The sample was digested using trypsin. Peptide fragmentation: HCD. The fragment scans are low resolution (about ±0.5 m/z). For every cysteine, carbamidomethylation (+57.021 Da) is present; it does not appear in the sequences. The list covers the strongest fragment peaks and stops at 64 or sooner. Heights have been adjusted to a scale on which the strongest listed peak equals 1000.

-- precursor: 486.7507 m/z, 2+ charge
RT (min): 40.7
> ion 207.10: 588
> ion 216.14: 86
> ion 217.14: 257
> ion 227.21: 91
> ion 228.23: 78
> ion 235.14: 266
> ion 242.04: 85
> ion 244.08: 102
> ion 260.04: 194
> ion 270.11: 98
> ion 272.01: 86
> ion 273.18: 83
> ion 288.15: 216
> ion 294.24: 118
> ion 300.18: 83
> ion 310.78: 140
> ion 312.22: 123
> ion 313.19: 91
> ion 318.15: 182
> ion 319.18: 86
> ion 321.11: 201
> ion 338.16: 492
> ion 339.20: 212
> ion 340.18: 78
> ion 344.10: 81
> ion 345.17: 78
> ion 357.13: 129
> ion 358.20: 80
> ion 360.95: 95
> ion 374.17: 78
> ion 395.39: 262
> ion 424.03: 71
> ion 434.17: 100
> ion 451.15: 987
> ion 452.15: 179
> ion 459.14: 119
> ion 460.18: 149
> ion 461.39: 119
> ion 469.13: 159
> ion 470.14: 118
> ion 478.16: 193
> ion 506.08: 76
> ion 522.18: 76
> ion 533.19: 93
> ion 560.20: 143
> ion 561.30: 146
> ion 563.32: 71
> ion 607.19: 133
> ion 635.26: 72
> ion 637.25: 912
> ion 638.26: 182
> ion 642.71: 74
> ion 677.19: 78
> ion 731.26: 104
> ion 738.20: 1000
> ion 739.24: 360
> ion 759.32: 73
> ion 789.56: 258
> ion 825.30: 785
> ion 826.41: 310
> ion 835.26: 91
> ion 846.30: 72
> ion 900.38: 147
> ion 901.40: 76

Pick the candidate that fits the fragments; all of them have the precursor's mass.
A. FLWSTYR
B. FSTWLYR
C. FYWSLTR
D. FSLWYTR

Answer: B

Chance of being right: 0.99
What each peak is: 338.16 is y2 +YR; 451.15 is y3 +L; 637.25 is y4 +W; 738.20 is y5 +T; 825.30 is y6 +S; 235.14 is b2 +FS; 522.18 is b4 +TW; 635.26 is b5 +L; 321.11 is y2-NH3; 434.17 is y3-NH3; 217.14 is b2-H2O; 318.15 is b3-H2O; 207.10 is a2; 452.15 is y3 M+1; 638.26 is y4 M+1; 739.24 is y5 M+1; 826.41 is y6 M+1